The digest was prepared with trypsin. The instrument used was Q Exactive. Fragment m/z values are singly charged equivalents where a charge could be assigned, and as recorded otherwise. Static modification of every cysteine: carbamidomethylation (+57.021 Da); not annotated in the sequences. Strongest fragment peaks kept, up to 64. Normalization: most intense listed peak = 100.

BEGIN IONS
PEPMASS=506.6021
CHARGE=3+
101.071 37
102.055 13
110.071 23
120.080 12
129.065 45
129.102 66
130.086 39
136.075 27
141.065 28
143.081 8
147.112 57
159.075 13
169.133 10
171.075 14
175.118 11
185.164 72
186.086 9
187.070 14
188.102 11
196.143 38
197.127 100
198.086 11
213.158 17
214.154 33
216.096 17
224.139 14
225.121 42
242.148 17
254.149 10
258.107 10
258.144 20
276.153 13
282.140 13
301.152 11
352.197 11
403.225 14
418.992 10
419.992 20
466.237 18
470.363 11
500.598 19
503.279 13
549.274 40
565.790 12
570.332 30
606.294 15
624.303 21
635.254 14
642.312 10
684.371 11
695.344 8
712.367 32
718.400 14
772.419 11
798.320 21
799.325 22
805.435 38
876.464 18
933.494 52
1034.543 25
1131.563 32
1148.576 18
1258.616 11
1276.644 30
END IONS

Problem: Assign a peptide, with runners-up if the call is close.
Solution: {"QLGANTGASSKNLEK": "99%"}

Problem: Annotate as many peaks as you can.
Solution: a1 101.07; immonium E 102.06; GA internal 129.07; y1-H2O 129.10; y1-NH3 130.09; TG-H2O internal 141.07; y1 147.11; TG internal 159.08; AN internal 186.09; NT-CO internal 188.10; NT-H2O internal 198.09; a2 214.15; NT internal 216.10; b2-H2O 224.14; b2-NH3 225.12; b2 242.15; y2-H2O 258.14; y2 276.15; b3-NH3 282.14; b4-H2O 352.20; y7²⁺ 403.23; b5-H2O 466.24; parent-H2O³⁺ 500.60; y4 503.28; y11-H2O²⁺ 565.79; b7-H2O 624.30; b7 642.31; b8-H2O 695.34; y6 718.40; y7 805.44; y8 876.46; y9 933.49; y10 1034.54; y11-NH3 1131.56; y11 1148.58; y13-H2O 1258.62; y13 1276.64

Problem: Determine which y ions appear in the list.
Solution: y1, y2, y4, y6, y7, y8, y9, y10, y11 and y13.

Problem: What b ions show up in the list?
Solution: b2 and b7.

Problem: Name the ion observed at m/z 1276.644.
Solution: The ion y13 accounts for m/z 1276.644: the last 13 residues (GANTGASSKNLEK), charge 1+.

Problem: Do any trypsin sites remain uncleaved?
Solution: missed=1; after K11.